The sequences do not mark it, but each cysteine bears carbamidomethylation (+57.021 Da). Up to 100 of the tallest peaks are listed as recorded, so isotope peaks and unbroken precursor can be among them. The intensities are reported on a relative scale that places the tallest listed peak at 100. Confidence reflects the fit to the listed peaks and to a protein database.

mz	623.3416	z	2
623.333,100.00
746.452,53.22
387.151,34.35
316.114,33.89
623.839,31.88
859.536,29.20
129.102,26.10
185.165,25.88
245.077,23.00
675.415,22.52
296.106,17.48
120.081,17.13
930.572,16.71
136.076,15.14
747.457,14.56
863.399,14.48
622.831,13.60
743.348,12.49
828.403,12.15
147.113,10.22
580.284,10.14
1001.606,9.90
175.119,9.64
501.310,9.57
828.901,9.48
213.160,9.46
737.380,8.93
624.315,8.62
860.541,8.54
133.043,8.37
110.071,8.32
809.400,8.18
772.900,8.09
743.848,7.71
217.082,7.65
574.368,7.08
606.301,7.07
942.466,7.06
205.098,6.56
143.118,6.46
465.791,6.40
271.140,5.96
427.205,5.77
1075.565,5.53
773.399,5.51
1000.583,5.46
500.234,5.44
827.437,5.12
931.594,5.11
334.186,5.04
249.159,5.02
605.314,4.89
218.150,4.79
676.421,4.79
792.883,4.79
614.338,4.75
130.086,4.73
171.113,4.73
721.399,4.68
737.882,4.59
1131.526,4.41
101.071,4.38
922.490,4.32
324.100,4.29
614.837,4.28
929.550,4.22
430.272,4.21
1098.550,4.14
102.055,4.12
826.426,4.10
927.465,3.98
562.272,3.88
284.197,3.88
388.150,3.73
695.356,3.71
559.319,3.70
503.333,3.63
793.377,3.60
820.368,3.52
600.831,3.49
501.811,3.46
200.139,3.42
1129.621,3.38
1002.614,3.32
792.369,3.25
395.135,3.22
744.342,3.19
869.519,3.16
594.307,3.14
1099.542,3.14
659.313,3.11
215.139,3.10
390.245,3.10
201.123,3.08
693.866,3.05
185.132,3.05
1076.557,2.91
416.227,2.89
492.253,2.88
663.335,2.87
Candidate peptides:
#1 DEAAIATALSKR: 99%
Modifications: none; Theoretical neutral mass: 1244.6725 Da; Precursor error: -3.1 ppm; Share of listed intensity explained: 35%; Cleavages seen: 9 of 11; Neutral mass: 1244.669 Da
Ions assigned: 175.119 -> y1, 390.245 -> y3, 503.333 -> y4, 574.368 -> y5, 675.415 -> y6, 746.452 -> y7, 859.536 -> y8, 430.272 -> y8++, 930.572 -> y9, 465.791 -> y9++, 1001.606 -> y10, 501.310 -> y10++, 245.077 -> b2, 316.114 -> b3, 387.151 -> b4, 500.234 -> b5, 217.082 -> a2, 614.338 -> p-H2O++, 102.055 -> immonium E, 501.811 -> y10++ M+1, 614.837 -> p-H2O++ M+1, 676.421 -> y6 M+1, 747.457 -> y7 M+1, 860.541 -> y8 M+1, 1002.614 -> y10 M+1

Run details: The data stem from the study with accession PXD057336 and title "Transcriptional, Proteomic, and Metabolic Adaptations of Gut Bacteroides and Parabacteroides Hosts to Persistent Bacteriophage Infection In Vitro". Enzyme used for proteolysis: trypsin. Which instrument and fragmentation? Orbitrap Exploris 480 and HCD.